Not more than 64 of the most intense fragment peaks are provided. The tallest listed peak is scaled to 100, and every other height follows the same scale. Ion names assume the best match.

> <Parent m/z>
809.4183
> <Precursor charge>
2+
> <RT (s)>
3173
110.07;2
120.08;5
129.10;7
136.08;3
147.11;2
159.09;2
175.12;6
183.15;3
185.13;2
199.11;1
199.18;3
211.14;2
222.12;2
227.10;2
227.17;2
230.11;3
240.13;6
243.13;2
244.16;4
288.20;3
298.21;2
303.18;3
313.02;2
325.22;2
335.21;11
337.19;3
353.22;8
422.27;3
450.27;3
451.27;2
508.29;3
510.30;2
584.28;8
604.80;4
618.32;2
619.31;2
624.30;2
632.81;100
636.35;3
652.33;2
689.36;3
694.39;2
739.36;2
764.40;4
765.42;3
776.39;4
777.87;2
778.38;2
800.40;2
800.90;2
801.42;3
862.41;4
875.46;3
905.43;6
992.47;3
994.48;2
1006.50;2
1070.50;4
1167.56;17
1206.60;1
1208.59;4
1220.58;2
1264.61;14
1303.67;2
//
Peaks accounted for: 175.12 y(1) +R, 288.20 y(2) +L, 451.27 y(3) +Y, 508.29 y(4) +G, 636.35 y(5) +Q, 764.40 y(6) +Q, 240.13 b(2) +(-17.03)-QK, 353.22 b(3) +L, 450.27 b(4) +P, 694.39 b(6) +PF, 1167.56 b(10), 584.28 b(10)^2, 222.12 b(2)-H2O, 335.21 b(3)-H2O, 325.22 a(3), 422.27 a(4), 800.40 precursor-H2O^2, 800.90 precursor-NH3^2, 120.08 imm. F, 136.08 imm. Y
Matches: {"(-17.03)-QKLPPFC(+57.02)QQGYLR": "fairly confident, 90%"}
Modifications: cyclisation to pyroglutamate on the N-terminus and carbamidomethylation on C7
Intensity explained: 30%
Bond coverage: 10 of 12
Source protein: FAD-dependent oxidoreductase domain-containing protein 2 (FOXRED2, Q8IWF2)
Location: 609-621
Organism: Homo sapiens

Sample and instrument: Sample origin: Homo sapiens. Digestion of the proteins employed trypsin. Fragmentation | HCD.